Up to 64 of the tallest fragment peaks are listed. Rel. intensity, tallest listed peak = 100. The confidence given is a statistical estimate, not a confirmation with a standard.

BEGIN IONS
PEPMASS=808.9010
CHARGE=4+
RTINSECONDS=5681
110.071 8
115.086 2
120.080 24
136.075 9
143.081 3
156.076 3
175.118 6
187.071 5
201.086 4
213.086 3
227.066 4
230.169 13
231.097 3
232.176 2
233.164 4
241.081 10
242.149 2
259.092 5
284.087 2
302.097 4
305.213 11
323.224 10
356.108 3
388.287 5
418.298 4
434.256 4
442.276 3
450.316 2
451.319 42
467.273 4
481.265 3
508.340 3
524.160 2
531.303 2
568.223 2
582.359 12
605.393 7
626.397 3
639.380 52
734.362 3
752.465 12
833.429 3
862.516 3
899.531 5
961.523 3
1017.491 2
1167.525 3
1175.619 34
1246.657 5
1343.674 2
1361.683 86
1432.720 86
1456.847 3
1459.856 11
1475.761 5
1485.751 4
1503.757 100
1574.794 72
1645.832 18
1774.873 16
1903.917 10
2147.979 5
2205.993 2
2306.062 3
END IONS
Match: [TMTpro]-LREEEVDADAAAAEEEDGEFLGMK[TMTpro] (99%)
Modified residues: a TMTpro tag on the N-terminus and a TMTpro tag on K24
Formula: C125[13C]14H220N30[15N]4O51S
Precursor mass error: +0.3 ppm
Explained intensity: 83%
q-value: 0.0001
From protein: Protein YIPF3 (Yipf3, Q3UDR8)
Residues: 57-80
Order not fixed by the main ion series: R2-E5, V6-D7, E16-D17, G18-E19
Annotation: 115.086 = int AA-CO | 120.080 = immonium F | 143.081 = int AA | 187.071 = int DA | 201.086 = int AE | 231.097 = int EE-CO | 241.081 = int EE-H2O | 259.092 = int EE | 302.097 = int DAD | 305.213 = tag ion | 418.298 = b1 | 451.319 = y1 | 481.265 = b5++ | 582.359 = y2 | 639.380 = y3 | 752.465 = y4 | 899.531 = y5 | 961.523 = b5 | 1167.525 = b19++ | 1175.619 = b7 | 1246.657 = b8 | 1343.674 = b9-H2O | 1361.683 = b9 | 1432.720 = b10 | 1475.761 = a11 | 1485.751 = b11-H2O | 1503.757 = b11 | 1574.794 = b12 | 1645.832 = b13 | 1774.873 = b14 | 1903.917 = b15 | 2147.979 = b17

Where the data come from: Organism: Mus musculus. Recorded for this sample: material: chondrocytes; extract: total protein (unenriched); fraction: 10. Peptides were generated by digestion with trypsin. Instrument used: Orbitrap Fusion Lumos.